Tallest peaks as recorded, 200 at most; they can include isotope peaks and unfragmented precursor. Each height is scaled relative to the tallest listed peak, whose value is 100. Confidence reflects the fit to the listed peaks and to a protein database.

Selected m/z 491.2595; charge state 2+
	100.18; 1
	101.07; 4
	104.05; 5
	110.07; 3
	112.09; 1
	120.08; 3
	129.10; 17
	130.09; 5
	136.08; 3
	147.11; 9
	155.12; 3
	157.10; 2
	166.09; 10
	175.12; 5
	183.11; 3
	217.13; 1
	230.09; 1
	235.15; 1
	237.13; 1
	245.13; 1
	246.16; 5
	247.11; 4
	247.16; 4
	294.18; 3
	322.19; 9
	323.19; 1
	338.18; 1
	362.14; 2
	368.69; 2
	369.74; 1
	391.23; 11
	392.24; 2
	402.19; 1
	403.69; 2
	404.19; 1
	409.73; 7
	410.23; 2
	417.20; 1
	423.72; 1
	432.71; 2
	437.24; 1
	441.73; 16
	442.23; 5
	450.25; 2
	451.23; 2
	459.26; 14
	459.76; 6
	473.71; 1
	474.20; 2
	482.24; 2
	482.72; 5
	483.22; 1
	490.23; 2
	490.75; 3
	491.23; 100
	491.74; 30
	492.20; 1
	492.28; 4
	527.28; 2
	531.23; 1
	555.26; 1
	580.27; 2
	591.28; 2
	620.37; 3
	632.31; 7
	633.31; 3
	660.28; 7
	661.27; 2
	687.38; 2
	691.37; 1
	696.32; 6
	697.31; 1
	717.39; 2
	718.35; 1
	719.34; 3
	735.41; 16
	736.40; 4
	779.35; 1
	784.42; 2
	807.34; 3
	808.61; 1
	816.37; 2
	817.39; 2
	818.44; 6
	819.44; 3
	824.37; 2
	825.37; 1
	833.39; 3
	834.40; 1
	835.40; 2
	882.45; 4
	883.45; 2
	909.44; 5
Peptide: VM(ox)DKTPFK
Confidence: 0.99
Formula: C44H72N10O13S; Calculated monoisotopic mass: 980.5001 Da; Mass error: +4.4 ppm; Intensity explained: 35%; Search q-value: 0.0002; From protein: Heterodisulfide reductase subunit A (SAMN02745219_03294, A0A1M6M178); Order not fixed by the main ion series: K4-T5
Ion assignments: 129.10 -> y(1)-H2O, 441.73 -> y(7)(2+), 735.41 -> y(6), 459.26 -> prec-CH4SO(2+), 391.23 -> y(3), 147.11 -> y(1), 409.73 -> y(7)-CH4SO(2+), 459.76 -> prec-CH4SO(2+) M+1, 818.44 -> y(7)-CH4SO, 442.23 -> y(7)(2+) M+1, 130.09 -> y(1)-NH3, 104.05 -> immonium M, 882.45 -> y(7), 247.11 -> b(2), 620.37 -> y(5), 294.18 -> y(2), 120.08 -> immonium F, 819.44 -> y(7)-CH4SO M+1, 183.11 -> b(2)-CH4SO, 591.28 -> b(5), 392.24 -> y(3) M+1, 835.40 -> b(7), 410.23 -> y(7)-CH4SO(2+) M+1, 362.14 -> b(3), 717.39 -> y(6)-H2O, 883.45 -> y(7) M+1, 817.39 -> b(7)-H2O, 527.28 -> b(5)-CH4SO

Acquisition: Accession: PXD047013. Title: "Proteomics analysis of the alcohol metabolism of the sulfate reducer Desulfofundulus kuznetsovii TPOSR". Sample origin: Desulfofundulus sp. TPOSR. Digestion protease: trypsin. Tandem mass spectra were obtained on Orbitrap Exploris 480 by means of HCD fragmentation.